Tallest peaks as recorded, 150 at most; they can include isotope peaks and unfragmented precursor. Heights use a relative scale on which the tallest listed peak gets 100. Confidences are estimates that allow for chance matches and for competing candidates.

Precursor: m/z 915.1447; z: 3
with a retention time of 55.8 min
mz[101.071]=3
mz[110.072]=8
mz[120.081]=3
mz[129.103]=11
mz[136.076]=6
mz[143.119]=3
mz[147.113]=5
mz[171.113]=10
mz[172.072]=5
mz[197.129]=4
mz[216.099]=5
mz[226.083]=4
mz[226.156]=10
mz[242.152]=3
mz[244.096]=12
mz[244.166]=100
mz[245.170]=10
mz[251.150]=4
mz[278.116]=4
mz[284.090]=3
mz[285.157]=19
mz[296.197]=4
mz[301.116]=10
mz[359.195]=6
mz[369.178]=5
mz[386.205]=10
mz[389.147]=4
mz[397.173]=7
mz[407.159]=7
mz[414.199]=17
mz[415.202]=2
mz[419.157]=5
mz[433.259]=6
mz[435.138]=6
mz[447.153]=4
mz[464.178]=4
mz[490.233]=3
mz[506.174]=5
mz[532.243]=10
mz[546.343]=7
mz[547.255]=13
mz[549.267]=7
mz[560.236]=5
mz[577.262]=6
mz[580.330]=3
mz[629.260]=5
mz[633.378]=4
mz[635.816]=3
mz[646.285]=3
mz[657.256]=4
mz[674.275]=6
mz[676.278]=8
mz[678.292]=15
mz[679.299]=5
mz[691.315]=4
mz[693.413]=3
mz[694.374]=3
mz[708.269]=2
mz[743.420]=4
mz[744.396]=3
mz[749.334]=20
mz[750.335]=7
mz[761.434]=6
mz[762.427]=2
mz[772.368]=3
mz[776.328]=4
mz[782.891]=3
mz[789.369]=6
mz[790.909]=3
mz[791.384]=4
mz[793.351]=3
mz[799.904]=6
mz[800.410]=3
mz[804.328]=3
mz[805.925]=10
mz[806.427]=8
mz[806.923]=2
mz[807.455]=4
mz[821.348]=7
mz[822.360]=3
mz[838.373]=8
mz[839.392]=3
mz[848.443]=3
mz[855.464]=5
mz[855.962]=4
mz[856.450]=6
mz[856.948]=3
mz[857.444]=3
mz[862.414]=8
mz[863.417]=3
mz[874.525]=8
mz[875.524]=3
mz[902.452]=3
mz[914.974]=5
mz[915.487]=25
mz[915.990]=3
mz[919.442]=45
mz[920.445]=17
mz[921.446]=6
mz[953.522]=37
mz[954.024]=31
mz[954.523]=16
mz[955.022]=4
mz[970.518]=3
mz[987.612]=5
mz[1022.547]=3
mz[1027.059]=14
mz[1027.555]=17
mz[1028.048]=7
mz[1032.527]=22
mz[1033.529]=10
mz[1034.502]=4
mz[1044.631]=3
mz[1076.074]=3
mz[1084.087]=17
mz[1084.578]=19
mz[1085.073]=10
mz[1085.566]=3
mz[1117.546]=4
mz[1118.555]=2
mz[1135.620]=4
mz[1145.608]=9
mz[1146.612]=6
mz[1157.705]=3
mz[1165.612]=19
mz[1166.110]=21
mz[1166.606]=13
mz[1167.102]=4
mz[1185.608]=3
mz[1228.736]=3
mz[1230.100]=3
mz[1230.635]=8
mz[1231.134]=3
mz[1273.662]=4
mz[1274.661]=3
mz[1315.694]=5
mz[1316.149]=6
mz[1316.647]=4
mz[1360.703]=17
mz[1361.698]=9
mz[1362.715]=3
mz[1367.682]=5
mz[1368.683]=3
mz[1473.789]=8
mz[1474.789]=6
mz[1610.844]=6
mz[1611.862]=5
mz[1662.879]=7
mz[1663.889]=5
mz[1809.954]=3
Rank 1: LGNEYNFPVVHLSQLLGLAMGMDPK
Estimated probability: 99%
Matched intensity: 75%
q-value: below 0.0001
Residues the ladder does not order: L1-G2, P8-V9
What each peak is: immonium Q at 101.07, immonium H at 110.07, immonium F at 120.08, y(1)-H2O at 129.10, immonium Y at 136.08, a(2) at 143.12, y(1) at 147.11, b(2) at 171.11, int. GN at 172.07, int. PV at 197.13, int. SQ at 216.10, int. NE-H2O at 226.08, y(2)-H2O at 226.16, int. QL at 242.15, int. NE at 244.10, y(2) at 244.17, y(2) isotope at 245.17, int. HL at 251.15, int. YN at 278.12, b(3) at 285.16, int. PVV at 296.20, int. GNE at 301.12, y(3) at 359.20, a(4) at 386.21, int. NEY-H2O at 389.15, b(4)-NH3 at 397.17, int. NEY at 407.16, b(4) at 414.20, b(4) isotope at 415.20, int. PVVH at 433.26, int. MGMD at 435.14, int. GNEY at 464.18, y(4) at 490.23, int. PVVHL at 546.34, y(5) at 547.26, a(5) at 549.27, b(5)-NH3 at 560.24, b(5) at 577.26, int. PVVHLS at 633.38, b(11)++ at 635.82, b(6)-NH3 at 674.28, y(6) at 678.29, y(6) isotope at 679.30, b(6) at 691.32, y(7) at 749.33, y(7) isotope at 750.34, b(14)-H2O++ at 790.91, b(14)-NH3++ at 791.38, b(14)++ at 799.90, b(14)++ isotope at 800.41, y(15)++ at 805.93, y(15)++ isotope at 806.43, y(15)++ 2nd isotope at 806.92, b(7)-NH3 at 821.35, b(7) at 838.37, y(16)++ at 855.46, y(16)++ isotope at 855.96, b(15)++ at 856.45, b(15)++ isotope at 856.95, b(15)++ 2nd isotope at 857.44, y(8) at 862.41, y(8) isotope at 863.42, y(9) at 919.44, y(9) isotope at 920.45, y(9) 2nd isotope at 921.45, y(18)++ at 953.52, y(18)++ isotope at 954.02, y(18)++ 2nd isotope at 954.52, y(18)++ 3rd isotope at 955.02, y(19)++ at 1027.06, y(19)++ isotope at 1027.56, y(19)++ 2nd isotope at 1028.05, y(10) at 1032.53, y(10) isotope at 1033.53, b(9) at 1034.50, y(20)++ at 1084.09, y(11) at 1145.61, y(11) isotope at 1146.61, y(21)++ at 1165.61, y(21)++ isotope at 1166.11, y(21)++ 2nd isotope at 1166.61, y(21)++ 3rd isotope at 1167.10, y(12) at 1273.66, y(12) isotope at 1274.66, y(13) at 1360.70, y(13) isotope at 1361.70, y(14) at 1473.79, y(14) isotope at 1474.79, y(15) at 1610.84

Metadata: The study's record names Nitratidesulfovibrio vulgaris str. Hildenborough and Methanococcus maripaludis S2. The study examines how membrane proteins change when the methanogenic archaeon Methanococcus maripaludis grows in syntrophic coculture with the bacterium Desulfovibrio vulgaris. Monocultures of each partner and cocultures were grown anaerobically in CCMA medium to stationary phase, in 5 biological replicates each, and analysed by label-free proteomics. Recorded for this sample: material: whole cells; medium: CCMA medium, anaerobic, 37 °C; time: stationary phase. The peptides come from proteins digested with trypsin. Instrument: Orbitrap Exploris 480, HCD.